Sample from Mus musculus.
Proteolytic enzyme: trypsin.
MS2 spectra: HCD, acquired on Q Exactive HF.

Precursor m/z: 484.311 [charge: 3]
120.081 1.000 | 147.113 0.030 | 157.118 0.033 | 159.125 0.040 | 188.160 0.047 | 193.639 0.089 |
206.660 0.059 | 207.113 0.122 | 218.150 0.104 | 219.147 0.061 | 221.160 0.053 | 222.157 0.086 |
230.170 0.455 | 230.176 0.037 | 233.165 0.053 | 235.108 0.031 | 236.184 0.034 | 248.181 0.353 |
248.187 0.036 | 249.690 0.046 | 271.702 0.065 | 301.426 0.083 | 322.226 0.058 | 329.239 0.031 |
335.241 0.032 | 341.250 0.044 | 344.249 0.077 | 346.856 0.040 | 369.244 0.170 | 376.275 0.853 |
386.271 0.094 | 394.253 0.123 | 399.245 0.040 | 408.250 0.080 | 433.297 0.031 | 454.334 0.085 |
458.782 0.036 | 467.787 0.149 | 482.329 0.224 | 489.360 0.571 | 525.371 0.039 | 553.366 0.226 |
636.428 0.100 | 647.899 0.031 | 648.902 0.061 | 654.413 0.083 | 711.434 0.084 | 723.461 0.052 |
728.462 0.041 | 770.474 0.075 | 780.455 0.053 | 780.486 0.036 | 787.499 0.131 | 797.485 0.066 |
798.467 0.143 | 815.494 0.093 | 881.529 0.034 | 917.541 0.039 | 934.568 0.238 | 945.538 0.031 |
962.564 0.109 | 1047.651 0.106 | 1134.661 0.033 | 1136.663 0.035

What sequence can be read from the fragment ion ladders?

The precursor has m/z 484.311 and charge 3+, which gives a neutral mass of 1449.911 Da.

y series, read from the C-terminus, beginning at water plus a proton (19.018):
y1 376.275: +357.257 = K(+229.16)
y2 489.360: +113.085 = L/I
y3 636.428: +147.068 = F
y4 723.461: +87.033 = S
y5 780.486: +57.025 = G
y6 881.529: +101.043 = T
From the last y ion to the intact peptide (MH+): 569.39 = a gap, not read here

b series (read from the N-terminus; start 1.007, a proton):
b1 386.271: +385.264 = R with the terminal +229.16
b? 728.462: +342.191 = a gap that fits R + W (order open)
b? 815.494: +87.032 = S
b? 962.564: +147.070 = F
Subtract the last b ion from the whole peptide (MH+, less water): 470.34 = a gap that fits K(+229.16) + L/I (order open)

The complement of y 881.529 lies 184.13 from b 386.271: a gap that fits A + L/I (order open)

The steps fix (tmt)-R[184.13]TGSFLK(tmt), where a mass stands for residues that they leave open. Leu and Ile weigh the same, so both are written L.

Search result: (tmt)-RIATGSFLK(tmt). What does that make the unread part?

- IA: calculated 184.121, observed 184.13
Calculated mass 1449.907 Da; observed 1449.911 Da.

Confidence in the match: confident
Assignments:
120.08 F immonium
193.64 b1^2
207.11 internal SF-CO
230.17 cleaved tag
235.11 internal SF
376.28 y1
386.27 b1
399.25 b6-H2O^2
408.25 b6^2
482.33 b2-NH3
489.36 y2
553.37 b3-NH3
636.43 y3
654.41 b4-NH3
711.43 b5-NH3
723.46 y4
728.46 b5
780.49 y5
787.50 a6
797.49 b6-H2O
798.47 b6-NH3
815.49 b6
881.53 y6
934.57 a7
945.54 b7-NH3
962.56 b7